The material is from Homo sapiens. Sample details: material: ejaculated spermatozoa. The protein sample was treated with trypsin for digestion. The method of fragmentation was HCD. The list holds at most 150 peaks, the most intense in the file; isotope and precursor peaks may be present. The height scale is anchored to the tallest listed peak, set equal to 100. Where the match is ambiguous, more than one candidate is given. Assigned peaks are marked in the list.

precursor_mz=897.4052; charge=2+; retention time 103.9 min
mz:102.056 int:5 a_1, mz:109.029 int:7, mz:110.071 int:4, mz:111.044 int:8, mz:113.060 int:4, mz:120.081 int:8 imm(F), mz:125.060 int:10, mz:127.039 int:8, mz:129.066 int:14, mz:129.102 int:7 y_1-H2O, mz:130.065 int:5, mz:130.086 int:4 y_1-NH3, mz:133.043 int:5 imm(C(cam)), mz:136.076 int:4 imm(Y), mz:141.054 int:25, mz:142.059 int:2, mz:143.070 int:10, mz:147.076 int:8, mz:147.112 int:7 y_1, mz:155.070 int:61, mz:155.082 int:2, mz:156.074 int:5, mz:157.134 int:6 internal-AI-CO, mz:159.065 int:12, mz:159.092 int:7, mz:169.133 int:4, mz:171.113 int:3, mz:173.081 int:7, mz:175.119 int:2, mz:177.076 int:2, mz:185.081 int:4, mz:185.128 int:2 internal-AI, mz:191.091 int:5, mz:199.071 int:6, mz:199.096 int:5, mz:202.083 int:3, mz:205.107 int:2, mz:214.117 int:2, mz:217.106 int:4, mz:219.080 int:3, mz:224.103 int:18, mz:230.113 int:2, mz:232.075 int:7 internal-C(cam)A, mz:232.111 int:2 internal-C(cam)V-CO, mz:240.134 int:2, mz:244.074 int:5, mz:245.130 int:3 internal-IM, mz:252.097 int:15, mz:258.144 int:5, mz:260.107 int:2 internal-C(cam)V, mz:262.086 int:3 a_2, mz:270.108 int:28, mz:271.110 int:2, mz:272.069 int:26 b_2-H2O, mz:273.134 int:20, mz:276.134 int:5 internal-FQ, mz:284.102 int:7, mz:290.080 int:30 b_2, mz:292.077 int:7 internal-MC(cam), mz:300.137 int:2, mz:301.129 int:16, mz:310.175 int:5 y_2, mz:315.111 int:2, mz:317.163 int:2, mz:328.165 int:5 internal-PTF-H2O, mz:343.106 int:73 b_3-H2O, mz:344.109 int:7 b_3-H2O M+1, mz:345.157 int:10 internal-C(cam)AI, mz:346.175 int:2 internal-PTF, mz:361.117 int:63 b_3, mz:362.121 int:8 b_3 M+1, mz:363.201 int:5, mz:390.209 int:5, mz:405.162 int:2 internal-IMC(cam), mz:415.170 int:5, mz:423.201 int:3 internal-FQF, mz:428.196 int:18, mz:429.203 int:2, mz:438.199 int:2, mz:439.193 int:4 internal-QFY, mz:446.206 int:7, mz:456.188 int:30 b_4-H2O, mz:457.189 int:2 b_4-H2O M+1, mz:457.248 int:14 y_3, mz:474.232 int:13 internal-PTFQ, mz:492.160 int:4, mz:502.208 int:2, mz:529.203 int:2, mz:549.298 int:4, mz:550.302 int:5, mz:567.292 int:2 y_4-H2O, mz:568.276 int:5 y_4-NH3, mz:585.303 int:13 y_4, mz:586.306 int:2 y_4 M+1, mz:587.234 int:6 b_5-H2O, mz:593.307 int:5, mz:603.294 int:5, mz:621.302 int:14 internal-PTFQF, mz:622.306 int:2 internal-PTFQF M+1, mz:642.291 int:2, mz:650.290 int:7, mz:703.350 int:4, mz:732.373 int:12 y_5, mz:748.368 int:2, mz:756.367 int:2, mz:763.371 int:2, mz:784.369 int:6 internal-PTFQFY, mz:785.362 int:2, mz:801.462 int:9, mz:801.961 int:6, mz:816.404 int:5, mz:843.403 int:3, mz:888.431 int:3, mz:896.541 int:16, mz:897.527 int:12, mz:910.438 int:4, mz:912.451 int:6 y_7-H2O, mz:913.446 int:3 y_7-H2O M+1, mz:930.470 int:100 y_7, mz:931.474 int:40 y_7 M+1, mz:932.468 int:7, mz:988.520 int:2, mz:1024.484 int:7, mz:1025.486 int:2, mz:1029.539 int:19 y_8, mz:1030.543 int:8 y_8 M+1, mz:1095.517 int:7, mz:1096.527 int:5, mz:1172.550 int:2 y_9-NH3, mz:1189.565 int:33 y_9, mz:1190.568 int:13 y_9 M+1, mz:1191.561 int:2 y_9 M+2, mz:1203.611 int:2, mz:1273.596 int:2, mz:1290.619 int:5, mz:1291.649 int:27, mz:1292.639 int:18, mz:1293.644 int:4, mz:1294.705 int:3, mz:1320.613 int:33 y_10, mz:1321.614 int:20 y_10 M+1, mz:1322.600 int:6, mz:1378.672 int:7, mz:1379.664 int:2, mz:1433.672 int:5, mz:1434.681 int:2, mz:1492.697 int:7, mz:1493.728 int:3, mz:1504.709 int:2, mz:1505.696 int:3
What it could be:
  EC(cam)AIMC(cam)VPTFQFYK, probability 0.99
Calculated mass: 1792.7987 Da
Precursor error: -1.6 ppm
Intensity explained: 52%
Backbone bonds with an ion: 11 of 13
Source protein: Thioredoxin domain-containing protein 2 (TXNDC2, Q86VQ3)
Protein's organism: Homo sapiens
Neutral mass: 1792.796 Da
Order not shown by the fragments: E1-C2, P8-T9
Likely also present: NWNSPVANFIMESQR, charge 2, m/z 896.93; its peaks: 175.119 -> y_1, 301.129 -> b_2, 390.209 -> y_3, 415.170 -> b_3, 650.290 -> y_5, 763.371 -> y_6, 910.438 -> y_7, 1024.484 -> y_8, 1095.517 -> y_9, 1291.649 -> y_11, 1378.672 -> y_12